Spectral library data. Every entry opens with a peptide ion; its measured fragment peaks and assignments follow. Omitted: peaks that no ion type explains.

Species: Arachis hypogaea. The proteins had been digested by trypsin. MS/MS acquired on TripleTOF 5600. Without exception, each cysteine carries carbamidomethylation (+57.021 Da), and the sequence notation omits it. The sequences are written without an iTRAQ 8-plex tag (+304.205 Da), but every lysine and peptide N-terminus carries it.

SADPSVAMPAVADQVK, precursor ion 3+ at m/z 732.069
104.06(63) imm M
268.17(179) internal PAV
300.14(68) internal AMP
305.21(97) intact tag
315.13(57) internal ADQ
339.20(75) internal PAVA
392.24(143) b1
451.32(553) y1
454.23(102) internal PAVAD
463.28(188) b2
550.38(184) y2
578.30(999) b3
582.29(59) internal PAVADQ
661.43(90) y3-NH3
678.43(84) y3
744.39(371) b5-H2O
762.39(425) b5
833.46(88) a6
843.45(195) b6-H2O
861.46(59) b6
864.50(210) y5
932.50(97) b7
963.58(59) y6
1063.55(323) b8
1131.67(81) y8
Posterior probability: 99%